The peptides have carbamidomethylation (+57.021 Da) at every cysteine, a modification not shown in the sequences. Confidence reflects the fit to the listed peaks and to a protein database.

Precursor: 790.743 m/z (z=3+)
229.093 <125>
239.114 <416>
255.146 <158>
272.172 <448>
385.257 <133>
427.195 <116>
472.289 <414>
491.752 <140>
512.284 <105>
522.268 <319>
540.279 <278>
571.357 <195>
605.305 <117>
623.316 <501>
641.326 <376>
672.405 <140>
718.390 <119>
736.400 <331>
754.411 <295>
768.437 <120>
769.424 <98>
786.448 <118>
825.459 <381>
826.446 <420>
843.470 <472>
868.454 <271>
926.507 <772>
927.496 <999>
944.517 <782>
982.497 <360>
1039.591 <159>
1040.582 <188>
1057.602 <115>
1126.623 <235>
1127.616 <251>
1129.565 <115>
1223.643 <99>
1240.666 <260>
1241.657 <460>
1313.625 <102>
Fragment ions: no assignments
Peptide call: unidentified
Observed mass: 2369.207 Da

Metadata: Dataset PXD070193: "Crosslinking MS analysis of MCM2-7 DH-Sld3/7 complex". Source organism: Saccharomyces cerevisiae. Conditions of this sample: run type: fraction series; material: purified MCM2-7 double hexamer-Sld3/Sld7 protein complex; treatment: BS3 crosslinking; dose: 5 mM BS3; extract: tryptic peptides, size exclusion enriched crosslinked peptides; fraction: SEC fraction 9. Cleaved with trypsin. What were the spectra measured on? Orbitrap Fusion Lumos.